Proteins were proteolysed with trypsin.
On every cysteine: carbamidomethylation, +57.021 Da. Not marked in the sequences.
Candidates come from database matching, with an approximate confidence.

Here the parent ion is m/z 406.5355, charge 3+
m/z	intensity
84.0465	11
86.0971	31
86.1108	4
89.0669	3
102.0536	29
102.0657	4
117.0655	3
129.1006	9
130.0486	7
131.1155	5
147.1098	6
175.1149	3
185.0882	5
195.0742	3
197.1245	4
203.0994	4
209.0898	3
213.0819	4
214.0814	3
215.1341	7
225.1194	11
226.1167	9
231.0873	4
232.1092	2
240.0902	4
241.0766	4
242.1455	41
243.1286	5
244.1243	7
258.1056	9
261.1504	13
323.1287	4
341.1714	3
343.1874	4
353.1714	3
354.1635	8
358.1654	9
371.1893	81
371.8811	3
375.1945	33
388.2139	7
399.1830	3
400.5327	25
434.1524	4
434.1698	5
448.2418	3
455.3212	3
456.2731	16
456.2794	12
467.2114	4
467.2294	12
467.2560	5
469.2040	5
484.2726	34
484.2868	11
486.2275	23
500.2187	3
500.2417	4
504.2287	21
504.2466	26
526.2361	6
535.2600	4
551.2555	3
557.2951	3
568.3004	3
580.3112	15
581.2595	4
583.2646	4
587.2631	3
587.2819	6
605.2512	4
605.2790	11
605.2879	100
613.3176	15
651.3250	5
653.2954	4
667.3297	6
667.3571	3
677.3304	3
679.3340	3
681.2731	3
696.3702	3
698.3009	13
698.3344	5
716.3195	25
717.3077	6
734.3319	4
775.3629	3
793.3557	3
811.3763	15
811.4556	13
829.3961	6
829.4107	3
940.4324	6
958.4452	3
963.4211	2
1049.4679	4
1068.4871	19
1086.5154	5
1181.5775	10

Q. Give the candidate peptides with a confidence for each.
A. IQEIETENNK (near certain, 99%)

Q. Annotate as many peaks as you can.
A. y5 = 605.2879; b3 = 371.1893; b2 = 242.1455; b4 = 484.2726; y3 = 375.1945; immonium L/I = 86.0971; immonium E = 102.0536; y4 = 504.2466; y6-H2O = 716.3195; precursor-H2O+++ = 400.5327; y4-H2O = 486.2275; b5 = 613.3176; y2 = 261.1504; a4 = 456.2794; b2-NH3 = 225.1194; int QE = 258.1056; y1-H2O = 129.1006; y3-NH3 = 358.1654; b3-NH3 = 354.1635; y2-NH3 = 244.1243; b8-NH3 = 940.4324; y5-H2O = 587.2819; y1 = 147.1098; y6-NH3 = 717.3077; y9-H2O = 1086.5154; b4-NH3 = 467.2560; y6 = 734.3319; b6-H2O = 696.3702; y8-H2O = 958.4452; y7-H2O = 829.4107